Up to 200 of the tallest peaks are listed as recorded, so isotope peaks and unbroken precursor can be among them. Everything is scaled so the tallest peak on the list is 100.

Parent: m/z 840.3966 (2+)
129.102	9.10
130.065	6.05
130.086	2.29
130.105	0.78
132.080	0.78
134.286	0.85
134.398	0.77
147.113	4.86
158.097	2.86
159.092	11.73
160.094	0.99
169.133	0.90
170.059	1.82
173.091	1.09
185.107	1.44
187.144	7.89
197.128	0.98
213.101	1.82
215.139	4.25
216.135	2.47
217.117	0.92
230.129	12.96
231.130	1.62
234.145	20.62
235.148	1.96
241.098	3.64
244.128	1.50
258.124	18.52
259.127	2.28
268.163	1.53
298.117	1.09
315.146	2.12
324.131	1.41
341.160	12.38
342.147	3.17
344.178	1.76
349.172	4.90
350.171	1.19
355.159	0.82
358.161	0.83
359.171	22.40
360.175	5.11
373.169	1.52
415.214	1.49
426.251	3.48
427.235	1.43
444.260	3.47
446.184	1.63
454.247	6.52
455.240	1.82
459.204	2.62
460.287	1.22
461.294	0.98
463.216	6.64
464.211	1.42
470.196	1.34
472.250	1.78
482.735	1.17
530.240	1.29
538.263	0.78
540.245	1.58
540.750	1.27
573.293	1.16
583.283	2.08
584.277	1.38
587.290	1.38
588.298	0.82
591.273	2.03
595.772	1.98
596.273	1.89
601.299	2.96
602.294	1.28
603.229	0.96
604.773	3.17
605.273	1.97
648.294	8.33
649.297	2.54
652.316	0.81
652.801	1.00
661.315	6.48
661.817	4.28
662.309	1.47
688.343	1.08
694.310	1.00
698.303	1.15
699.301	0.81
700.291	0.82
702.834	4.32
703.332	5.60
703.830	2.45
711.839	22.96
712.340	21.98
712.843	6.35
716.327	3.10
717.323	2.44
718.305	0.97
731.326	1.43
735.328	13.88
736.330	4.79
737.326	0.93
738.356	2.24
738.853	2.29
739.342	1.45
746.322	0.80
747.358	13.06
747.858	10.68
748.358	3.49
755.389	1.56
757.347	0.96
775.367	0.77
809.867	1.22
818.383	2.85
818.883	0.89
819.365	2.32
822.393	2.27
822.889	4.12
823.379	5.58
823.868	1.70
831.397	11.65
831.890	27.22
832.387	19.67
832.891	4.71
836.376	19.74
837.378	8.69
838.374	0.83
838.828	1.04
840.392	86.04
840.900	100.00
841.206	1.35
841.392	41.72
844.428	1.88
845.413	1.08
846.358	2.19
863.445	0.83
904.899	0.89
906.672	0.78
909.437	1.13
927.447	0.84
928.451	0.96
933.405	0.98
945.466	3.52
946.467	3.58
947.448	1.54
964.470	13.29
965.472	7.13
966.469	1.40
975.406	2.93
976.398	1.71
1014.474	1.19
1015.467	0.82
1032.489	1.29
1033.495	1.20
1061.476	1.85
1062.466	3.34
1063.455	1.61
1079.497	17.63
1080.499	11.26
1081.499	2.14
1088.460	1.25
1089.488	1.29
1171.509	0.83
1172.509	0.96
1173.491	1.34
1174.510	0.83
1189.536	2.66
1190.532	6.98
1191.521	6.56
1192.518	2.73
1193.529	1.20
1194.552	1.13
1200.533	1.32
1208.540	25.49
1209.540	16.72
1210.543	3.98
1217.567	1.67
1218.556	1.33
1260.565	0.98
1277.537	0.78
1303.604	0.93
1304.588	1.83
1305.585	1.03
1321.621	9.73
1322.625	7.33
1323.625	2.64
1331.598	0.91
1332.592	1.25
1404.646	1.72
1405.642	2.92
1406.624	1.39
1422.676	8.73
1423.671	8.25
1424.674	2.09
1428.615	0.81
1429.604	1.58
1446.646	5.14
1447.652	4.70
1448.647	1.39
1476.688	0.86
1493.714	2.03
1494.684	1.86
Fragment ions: y1 +K = 147.113, y2 +S = 234.145, y3 +D = 349.172, y4 +N = 463.216, y5 +Q = 591.273, y6 +G = 648.294, y7 +S = 735.328, y8 +T = 836.376, y9 +K = 964.470, y9^2 = 482.735, y10 +D = 1079.497, y11 +E = 1208.540, y11^2 = 604.773, y12 +I = 1321.621, y12^2 = 661.315, y13 +T = 1422.676, y13^2 = 711.839, y14 +A = 1493.714, y14^2 = 747.358, b2 +WA = 258.124, b3 +T = 359.171, b5 +IE = 601.299, b6 +D = 716.327, b7 +K = 844.428, b8 +T = 945.466, b13 = 1446.646, y1-18 = 129.102, y1-17 = 130.086, y2-18 = 216.135, y2-17 = 217.117, y4-17 = 446.184, y7-17 = 718.305, y9-18 = 946.467, y9-17 = 947.448, y10-17 = 1062.466, y11-18 = 1190.532, y11-18^2 = 595.772, y12-18 = 1303.604, y12-17 = 1304.588, y12-18^2 = 652.316, y12-17^2 = 652.801, y13-17 = 1405.642, y13-18^2 = 702.834, y13-17^2 = 703.332, y14-17 = 1476.688, y14-18^2 = 738.356, b3-18 = 341.160, b4-18 = 454.247, b5-18 = 583.283, a2 = 230.129, precursor-18^2 = 831.397, precursor-17^2 = 831.890, precursor^2 = 840.392, internal AT = 173.091, internal TI-28 = 187.144, internal TI-18 = 197.128, internal TI = 215.139, internal DK = 244.128, internal EDK-18 = 355.159, internal IED = 358.161, internal EDK = 373.169, immonium W = 159.092, y1-18 13C = 130.105, immonium W 13C = 160.094, a2 13C = 231.130, y2 13C = 235.148, b2 13C = 259.127, b3 13C = 360.175, y11-18^2 13C = 596.273, y11^2 13C = 605.273, y6 13C = 649.297, y12^2 13C = 661.817, y13-17^2 13C = 703.830, y13^2 13C = 712.340, y13^2 13C2 = 712.843, y7 13C = 736.330, y14-18^2 13C = 738.853, y14^2 13C = 747.858, y14^2 13C2 = 748.358, precursor-17^2 13C = 832.387, precursor-17^2 13C2 = 832.891, y8 13C = 837.378, precursor^2 13C = 840.900, y9 13C = 965.472, y9 13C2 = 966.469, y10 13C = 1080.499, y10 13C2 = 1081.499, y11 13C = 1209.540, y11 13C2 = 1210.543, y12-17 13C = 1305.585, y12 13C = 1322.625, y12 13C2 = 1323.625, y13 13C = 1423.671, y13 13C2 = 1424.674, b13 13C = 1447.652, b13 13C2 = 1448.647
ID: WATIEDKTSGQNDSK (high)
Formula: C70H110N20O28
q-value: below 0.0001
Protein match: Glycoside hydrolase family 2 sugar binding (Amuc_0290, B2UMS6)
Position in protein: 131-145

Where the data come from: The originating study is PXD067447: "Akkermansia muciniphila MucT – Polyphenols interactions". The sample originates from Akkermansia muciniphila ATCC BAA-835. Digest: trypsin. Note that the data were acquired on Orbitrap Exploris 480 with HCD fragmentation.